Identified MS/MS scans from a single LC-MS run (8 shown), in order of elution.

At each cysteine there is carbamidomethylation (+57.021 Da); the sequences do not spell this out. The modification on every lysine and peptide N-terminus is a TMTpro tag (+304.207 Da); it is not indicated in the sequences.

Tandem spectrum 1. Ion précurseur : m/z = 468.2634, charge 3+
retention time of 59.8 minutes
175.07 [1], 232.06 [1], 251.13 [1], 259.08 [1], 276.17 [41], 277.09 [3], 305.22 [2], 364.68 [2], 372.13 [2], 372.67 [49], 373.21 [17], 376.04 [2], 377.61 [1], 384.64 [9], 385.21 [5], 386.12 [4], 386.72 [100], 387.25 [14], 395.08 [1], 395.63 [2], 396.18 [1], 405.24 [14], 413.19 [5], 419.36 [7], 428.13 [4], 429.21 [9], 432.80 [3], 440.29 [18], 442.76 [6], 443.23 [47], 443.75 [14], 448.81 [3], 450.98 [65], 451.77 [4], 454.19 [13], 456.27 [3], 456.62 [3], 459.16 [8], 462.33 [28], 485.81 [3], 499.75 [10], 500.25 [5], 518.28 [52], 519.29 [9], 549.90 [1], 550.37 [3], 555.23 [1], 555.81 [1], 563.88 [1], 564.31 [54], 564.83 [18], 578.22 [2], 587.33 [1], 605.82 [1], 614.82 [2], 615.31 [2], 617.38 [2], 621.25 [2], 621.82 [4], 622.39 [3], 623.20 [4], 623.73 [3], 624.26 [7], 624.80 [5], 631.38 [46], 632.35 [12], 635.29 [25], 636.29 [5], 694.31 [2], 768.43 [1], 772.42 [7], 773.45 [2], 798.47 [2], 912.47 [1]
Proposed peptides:
1. WSGHLIETR | 99%
Explained intensity: 58%; Cleavages seen: 7 of 8; From protein: Mycothiol-dependent maleylpyruvate isomerase metal-binding domain-containing protein (KY5_5801, A0A291QGI3); Order not fixed by the main ion series: T8-R9
Ion assignments: {"276.17": "y(2)", "384.64": "y(6)^2+", "386.72": "b(4)^2+", "405.24": "y(3)", "413.19": "y(7)^2+", "443.23": "b(5)^2+", "462.33": "parent-H2O^3+", "499.75": "b(6)^2+", "518.28": "y(4)", "519.29": "y(4) iso1", "550.37": "a(2)", "564.31": "b(7)^2+", "578.22": "b(2)", "631.38": "y(5)", "632.35": "y(5) iso1", "635.29": "b(3)", "636.29": "b(3) iso1", "768.43": "y(6)", "772.42": "b(4)", "773.45": "b(4) iso1", "912.47": "y(8)"}

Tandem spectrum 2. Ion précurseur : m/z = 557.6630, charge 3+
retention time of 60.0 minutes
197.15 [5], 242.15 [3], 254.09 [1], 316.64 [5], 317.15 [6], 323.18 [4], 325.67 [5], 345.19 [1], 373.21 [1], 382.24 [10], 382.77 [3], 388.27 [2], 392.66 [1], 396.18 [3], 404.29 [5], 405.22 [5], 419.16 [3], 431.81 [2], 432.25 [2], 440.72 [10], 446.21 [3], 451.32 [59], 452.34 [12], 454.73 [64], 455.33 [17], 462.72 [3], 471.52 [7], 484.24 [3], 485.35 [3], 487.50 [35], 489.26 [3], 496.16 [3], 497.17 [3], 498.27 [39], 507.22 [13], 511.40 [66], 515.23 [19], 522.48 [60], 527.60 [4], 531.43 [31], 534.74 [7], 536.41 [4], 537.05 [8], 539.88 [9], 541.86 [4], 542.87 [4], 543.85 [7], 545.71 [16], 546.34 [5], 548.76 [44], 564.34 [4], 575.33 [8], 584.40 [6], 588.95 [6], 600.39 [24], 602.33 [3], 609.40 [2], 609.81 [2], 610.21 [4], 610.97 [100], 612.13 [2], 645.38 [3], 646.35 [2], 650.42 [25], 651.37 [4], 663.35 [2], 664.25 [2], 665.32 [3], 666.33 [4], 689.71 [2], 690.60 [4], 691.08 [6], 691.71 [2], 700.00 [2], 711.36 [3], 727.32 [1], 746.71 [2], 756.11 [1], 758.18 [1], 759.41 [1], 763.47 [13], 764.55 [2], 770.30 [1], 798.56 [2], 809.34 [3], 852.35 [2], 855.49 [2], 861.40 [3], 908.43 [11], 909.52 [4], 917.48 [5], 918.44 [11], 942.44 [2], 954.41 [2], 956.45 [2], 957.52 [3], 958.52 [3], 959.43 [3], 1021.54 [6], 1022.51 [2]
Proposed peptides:
1. ATAM[+15.9949]NVLQAK | 99%
Explained intensity: 48%; Cleavages seen: 5 of 9; From protein: Peptide chain release factor 2 (prfB, A0A291Q8M4); Order not fixed by the main ion series: A1-N5
Ion assignments: {"382.24": "y(4)^2+", "405.22": "b(5)^2+", "431.81": "y(5)^2+", "451.32": "y(1)", "452.34": "y(1) iso1", "454.73": "b(6)^2+", "511.40": "b(7)^2+", "522.48": "y(2)", "575.33": "b(8)^2+", "610.97": "b(9)^2+", "650.42": "y(3)", "651.37": "y(3) iso1", "763.47": "y(4)", "764.55": "y(4) iso1", "809.34": "b(5)", "908.43": "b(6)", "909.52": "b(6) iso1", "1021.54": "b(7)", "1022.51": "b(7) iso1"}

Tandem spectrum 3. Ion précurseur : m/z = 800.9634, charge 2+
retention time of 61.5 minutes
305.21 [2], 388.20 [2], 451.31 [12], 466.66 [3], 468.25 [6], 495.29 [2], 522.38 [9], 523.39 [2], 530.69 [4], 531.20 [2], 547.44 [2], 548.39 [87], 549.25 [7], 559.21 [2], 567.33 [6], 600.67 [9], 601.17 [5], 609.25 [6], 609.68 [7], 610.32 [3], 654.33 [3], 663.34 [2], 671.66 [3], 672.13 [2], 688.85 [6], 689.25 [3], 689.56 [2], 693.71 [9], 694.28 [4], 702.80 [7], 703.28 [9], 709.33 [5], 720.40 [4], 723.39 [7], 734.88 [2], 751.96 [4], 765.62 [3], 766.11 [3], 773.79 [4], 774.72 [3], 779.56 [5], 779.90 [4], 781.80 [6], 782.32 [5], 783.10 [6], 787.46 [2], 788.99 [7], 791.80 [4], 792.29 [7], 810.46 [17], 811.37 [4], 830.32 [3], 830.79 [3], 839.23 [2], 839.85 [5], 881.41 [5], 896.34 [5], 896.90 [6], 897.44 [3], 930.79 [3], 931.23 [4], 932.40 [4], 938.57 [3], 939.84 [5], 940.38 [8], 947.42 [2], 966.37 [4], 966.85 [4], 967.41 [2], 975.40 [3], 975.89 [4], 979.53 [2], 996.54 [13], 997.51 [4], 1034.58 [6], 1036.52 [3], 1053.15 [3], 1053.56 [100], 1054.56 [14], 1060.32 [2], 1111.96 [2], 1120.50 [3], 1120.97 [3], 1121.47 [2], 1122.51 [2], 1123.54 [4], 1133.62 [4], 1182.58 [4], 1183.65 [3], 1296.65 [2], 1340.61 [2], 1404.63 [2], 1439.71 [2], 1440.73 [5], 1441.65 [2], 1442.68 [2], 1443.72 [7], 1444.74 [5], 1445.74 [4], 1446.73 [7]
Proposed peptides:
1. YVSNLGDPK | 99%
Explained intensity: 42%; Cleavages seen: 7 of 8; From protein: Putative sugar transporter sugar binding protein (KY5_5359, A0A291QFS3); Order not fixed by the main ion series: N4-L5
Ion assignments: {"451.31": "y(1)", "468.25": "b(1)", "548.39": "y(2)", "567.33": "b(2)", "654.33": "b(3)", "663.34": "y(3)", "703.28": "y(4)-NH3", "720.40": "y(4)", "881.41": "b(5)", "938.57": "b(6)", "1034.58": "y(7)", "1036.52": "b(7)-NH3", "1053.56": "b(7)", "1054.56": "b(7) iso1"}

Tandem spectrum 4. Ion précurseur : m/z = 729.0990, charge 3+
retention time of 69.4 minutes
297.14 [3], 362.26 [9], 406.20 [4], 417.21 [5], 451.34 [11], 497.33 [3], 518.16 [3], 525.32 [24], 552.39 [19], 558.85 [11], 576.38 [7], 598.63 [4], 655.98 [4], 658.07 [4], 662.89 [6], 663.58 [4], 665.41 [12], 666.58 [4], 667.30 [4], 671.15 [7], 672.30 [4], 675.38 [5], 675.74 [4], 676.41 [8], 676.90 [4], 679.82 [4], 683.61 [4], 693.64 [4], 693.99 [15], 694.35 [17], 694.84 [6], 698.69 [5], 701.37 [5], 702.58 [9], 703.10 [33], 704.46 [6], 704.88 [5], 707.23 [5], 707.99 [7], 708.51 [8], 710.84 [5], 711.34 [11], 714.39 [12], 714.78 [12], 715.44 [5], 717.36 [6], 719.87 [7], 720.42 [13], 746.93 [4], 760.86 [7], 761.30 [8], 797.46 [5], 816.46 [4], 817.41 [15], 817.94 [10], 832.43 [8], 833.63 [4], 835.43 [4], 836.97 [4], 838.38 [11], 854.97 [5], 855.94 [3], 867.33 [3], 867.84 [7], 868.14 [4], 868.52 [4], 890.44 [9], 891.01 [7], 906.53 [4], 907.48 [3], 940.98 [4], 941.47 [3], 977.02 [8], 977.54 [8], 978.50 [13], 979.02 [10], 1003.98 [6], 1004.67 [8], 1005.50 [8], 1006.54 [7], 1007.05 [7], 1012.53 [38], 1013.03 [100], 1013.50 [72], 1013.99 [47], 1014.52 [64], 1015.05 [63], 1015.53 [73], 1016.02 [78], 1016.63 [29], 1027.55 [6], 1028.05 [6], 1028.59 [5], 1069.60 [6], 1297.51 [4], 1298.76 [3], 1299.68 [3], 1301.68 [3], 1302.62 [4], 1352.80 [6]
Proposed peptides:
1. TAVTRPGEYAGLLTK | 90%
Explained intensity: 11%; Cleavages seen: 11 of 14; From protein: Lanthionine biosynthesis cyclase LanC (KY5_0110c, A0A291Q0V2); Order not fixed by the main ion series: T4-R5, P6-E8
Ion assignments: {"406.20": "b(1)", "451.34": "y(1)", "552.39": "y(2)", "558.85": "b(8)^2+", "576.38": "b(3)", "665.41": "y(3)", "666.58": "y(3) iso1", "704.46": "b(11)^2+", "817.41": "b(13)^2+", "835.43": "y(5)", "854.97": "y(13)^2+", "868.14": "b(14)^2+", "890.44": "y(14)^2+", "906.53": "y(6)", "1069.60": "y(7)", "1352.80": "y(10)"}

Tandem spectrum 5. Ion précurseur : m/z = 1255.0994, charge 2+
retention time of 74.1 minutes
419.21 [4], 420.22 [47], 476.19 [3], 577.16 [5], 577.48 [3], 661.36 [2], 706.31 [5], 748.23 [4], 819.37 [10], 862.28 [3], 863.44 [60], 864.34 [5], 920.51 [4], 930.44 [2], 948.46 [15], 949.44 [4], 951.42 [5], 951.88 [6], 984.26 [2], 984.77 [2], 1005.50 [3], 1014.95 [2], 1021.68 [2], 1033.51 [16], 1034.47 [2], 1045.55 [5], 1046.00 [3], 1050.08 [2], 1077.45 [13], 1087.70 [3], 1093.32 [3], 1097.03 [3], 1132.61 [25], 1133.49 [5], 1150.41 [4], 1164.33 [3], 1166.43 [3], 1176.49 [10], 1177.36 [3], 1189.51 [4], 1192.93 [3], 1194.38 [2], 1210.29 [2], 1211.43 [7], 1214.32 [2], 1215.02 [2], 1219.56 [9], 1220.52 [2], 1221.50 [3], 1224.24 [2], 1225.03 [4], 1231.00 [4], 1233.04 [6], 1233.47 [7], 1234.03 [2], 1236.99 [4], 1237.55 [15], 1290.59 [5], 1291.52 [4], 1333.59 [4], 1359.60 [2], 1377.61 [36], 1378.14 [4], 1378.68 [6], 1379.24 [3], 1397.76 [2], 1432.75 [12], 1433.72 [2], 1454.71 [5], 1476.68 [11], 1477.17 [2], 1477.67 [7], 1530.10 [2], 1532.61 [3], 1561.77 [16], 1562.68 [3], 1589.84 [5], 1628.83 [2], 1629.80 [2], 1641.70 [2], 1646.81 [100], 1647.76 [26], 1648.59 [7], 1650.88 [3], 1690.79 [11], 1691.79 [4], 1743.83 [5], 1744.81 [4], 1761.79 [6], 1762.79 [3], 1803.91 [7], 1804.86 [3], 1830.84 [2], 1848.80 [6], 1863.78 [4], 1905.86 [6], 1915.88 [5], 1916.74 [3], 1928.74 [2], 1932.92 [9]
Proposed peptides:
1. DPSGSDGLVSNVEEIETEGDR | 99%
Explained intensity: 75%; Cleavages seen: 16 of 20; From protein: Putative lipoprotein oligopeptide binding protein (KY5_1458c, A0A291Q4Q0); Order not fixed by the main ion series: P2-S3, E18-R21
Ion assignments: {"420.22": "b(1)", "476.19": "y(4)", "577.16": "y(5)", "661.36": "b(4)", "706.31": "y(6)", "819.37": "y(7)", "863.44": "b(6)", "864.34": "b(6) iso1", "920.51": "b(7)", "930.44": "y(8)-H2O", "948.46": "y(8)", "949.44": "y(8) iso1", "1005.50": "a(8)", "1033.51": "b(8)", "1034.47": "b(8) iso1", "1045.55": "y(20)^2+", "1077.45": "y(9)", "1132.61": "b(9)", "1133.49": "b(9) iso1", "1176.49": "y(10)", "1177.36": "y(10) iso1", "1219.56": "b(10)", "1220.52": "b(10) iso1", "1290.59": "y(11)", "1291.52": "y(11) iso1", "1333.59": "b(11)", "1359.60": "y(12)-H2O", "1377.61": "y(12)", "1432.75": "b(12)", "1433.72": "b(12) iso1", "1476.68": "y(13)", "1561.77": "b(13)", "1562.68": "b(13) iso1", "1589.84": "y(14)", "1628.83": "y(15)-H2O", "1646.81": "y(15)", "1647.76": "y(15) iso1", "1690.79": "b(14)", "1691.79": "b(14) iso1", "1743.83": "y(16)-H2O", "1761.79": "y(16)", "1762.79": "y(16) iso1", "1803.91": "b(15)", "1804.86": "b(15) iso1", "1830.84": "y(17)-H2O", "1848.80": "y(17)", "1905.86": "y(18)", "1915.88": "b(16)-NH3", "1916.74": "b(16)-NH3 iso1", "1932.92": "b(16)"}

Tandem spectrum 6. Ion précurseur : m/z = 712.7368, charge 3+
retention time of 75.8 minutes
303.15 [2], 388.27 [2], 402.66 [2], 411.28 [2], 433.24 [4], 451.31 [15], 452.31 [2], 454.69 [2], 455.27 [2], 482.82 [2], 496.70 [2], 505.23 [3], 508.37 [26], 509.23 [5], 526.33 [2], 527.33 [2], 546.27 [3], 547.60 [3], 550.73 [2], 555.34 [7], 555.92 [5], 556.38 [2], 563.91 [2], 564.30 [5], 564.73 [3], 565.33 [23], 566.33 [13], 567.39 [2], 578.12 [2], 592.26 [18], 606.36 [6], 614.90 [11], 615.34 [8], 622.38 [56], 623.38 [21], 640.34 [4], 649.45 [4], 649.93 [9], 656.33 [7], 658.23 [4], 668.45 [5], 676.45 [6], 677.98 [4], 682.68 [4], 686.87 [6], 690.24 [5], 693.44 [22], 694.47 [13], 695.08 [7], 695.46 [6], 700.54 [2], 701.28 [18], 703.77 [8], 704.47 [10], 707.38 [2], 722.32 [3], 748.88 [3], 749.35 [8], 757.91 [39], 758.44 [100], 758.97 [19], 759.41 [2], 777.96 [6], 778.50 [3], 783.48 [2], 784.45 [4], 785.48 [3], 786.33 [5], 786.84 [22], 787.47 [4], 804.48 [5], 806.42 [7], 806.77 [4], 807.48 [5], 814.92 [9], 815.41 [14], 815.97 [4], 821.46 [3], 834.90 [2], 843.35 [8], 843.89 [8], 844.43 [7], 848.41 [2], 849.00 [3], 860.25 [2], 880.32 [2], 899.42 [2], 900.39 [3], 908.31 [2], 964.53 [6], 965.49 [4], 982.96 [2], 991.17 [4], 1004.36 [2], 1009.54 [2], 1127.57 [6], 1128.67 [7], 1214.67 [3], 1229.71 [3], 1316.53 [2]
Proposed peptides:
1. QLFLGTYTSQAGGGK | 99%
Explained intensity: 38%; Cleavages seen: 10 of 14; From protein: 3-carboxymuconate cyclase (KY5_7795c, A0A291QMX2); Order not fixed by the main ion series: F3-T6, Q10-A11
Ion assignments: {"433.24": "b(1)", "451.31": "y(1)", "452.31": "y(1) iso1", "508.37": "y(2)", "509.23": "y(2) iso1", "546.27": "b(2)", "564.30": "b(7)^2+", "565.33": "y(3)", "614.90": "b(8)^2+", "622.38": "y(4)", "623.38": "y(4) iso1", "693.44": "y(5) or b(3)", "757.91": "b(11)^2+", "786.84": "b(12)^2+ or y(13)-H2O^2+", "804.48": "y(6)-NH3", "815.41": "b(13)^2+", "821.46": "y(6)", "964.53": "b(6)", "965.49": "b(6) iso1", "1009.54": "y(8)", "1127.57": "b(7)"}

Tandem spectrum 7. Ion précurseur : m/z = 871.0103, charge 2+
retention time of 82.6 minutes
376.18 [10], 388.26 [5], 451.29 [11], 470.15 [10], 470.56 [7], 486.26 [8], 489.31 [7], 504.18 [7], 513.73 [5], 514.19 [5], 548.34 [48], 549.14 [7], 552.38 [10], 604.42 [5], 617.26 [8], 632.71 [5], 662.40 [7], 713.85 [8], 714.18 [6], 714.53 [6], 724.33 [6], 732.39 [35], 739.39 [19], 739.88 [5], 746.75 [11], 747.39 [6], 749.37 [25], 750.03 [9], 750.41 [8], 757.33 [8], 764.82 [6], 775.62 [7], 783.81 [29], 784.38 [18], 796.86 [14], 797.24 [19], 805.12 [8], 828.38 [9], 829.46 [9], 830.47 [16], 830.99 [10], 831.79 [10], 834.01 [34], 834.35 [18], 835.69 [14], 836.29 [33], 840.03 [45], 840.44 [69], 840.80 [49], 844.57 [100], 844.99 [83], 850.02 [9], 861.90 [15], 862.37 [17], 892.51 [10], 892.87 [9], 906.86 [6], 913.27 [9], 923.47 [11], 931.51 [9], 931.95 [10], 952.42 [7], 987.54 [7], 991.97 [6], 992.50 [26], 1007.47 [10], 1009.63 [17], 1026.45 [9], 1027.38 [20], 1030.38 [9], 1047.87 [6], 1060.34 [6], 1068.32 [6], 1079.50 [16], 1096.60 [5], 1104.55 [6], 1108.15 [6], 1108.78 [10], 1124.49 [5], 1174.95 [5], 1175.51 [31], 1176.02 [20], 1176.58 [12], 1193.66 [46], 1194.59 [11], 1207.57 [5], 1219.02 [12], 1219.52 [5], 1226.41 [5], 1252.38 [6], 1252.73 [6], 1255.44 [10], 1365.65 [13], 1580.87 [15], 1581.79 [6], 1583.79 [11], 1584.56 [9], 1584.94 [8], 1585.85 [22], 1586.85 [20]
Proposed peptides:
1. ALQDFLSNPK | 99%
Explained intensity: 23%; Cleavages seen: 8 of 9; From protein: Alpha-glucosides-binding periplasmic protein AglE (KY5_3136, A0A291Q9P4); Order not fixed by the main ion series: F5-L6
Ion assignments: {"376.18": "b(1)", "451.29": "y(1)", "489.31": "b(2)", "548.34": "y(2)", "617.26": "b(3)", "662.40": "y(3)", "732.39": "b(4)", "749.37": "y(4)", "861.90": "parent-H2O^2+", "992.50": "b(6)", "1009.63": "y(6)", "1079.50": "b(7)", "1124.49": "y(7)", "1175.51": "b(8)-H2O", "1193.66": "b(8)", "1194.59": "b(8) iso1", "1252.73": "y(8)", "1365.65": "y(9)"}

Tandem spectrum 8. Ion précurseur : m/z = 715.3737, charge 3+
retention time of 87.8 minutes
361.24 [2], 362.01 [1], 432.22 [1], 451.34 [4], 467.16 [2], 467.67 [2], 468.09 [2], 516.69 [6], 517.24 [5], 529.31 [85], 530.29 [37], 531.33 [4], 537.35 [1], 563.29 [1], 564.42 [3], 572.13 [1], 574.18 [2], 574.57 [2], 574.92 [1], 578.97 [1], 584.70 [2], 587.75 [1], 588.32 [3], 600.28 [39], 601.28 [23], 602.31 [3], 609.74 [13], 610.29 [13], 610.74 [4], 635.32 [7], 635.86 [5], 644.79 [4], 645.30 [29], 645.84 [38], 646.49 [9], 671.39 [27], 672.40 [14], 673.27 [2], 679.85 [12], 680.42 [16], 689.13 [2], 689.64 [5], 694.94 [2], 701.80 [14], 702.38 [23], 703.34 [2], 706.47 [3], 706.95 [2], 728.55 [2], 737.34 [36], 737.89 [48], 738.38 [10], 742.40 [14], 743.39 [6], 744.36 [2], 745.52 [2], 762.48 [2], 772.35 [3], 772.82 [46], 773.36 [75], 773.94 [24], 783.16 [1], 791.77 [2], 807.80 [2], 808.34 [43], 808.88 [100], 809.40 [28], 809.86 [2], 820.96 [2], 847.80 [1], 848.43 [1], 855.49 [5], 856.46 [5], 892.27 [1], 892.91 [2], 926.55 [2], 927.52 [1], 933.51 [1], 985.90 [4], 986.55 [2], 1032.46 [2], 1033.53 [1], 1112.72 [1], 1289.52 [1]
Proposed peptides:
1. QDAQDAVDAALAAAPAWR | 99%
Explained intensity: 52%; Cleavages seen: 7 of 17; From protein: L-glutamate gamma-semialdehyde dehydrogenase (KY5_5680, A0A291QGL3); Order not fixed by the main ion series: D2-A9, P15-R18
Ion assignments: {"529.31": "y(4)", "530.29": "y(4) iso1", "600.28": "y(5)", "610.29": "b(9)^2+", "645.30": "b(10)^2+", "671.39": "y(6)", "672.40": "y(6) iso1", "701.80": "b(11)^2+", "737.34": "b(12)^2+", "742.40": "y(7)", "743.39": "y(7) iso1", "773.36": "b(13)^2+", "808.88": "b(14)^2+", "855.49": "y(8)", "856.46": "y(17)^2+", "926.55": "y(9)", "927.52": "y(9) iso1"}

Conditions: This one is from Streptomyces formicae. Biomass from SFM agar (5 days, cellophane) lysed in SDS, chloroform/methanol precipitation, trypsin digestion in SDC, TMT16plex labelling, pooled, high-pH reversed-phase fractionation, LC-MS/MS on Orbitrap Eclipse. Sample details: material: whole-cell biomass; medium: SFM agar; time: 5 days growth. Enzymatic digestion was performed using trypsin. Mass spectrometer Orbitrap Eclipse, fragmentation CID. Fragment m/z values are accurate only to about 0.5.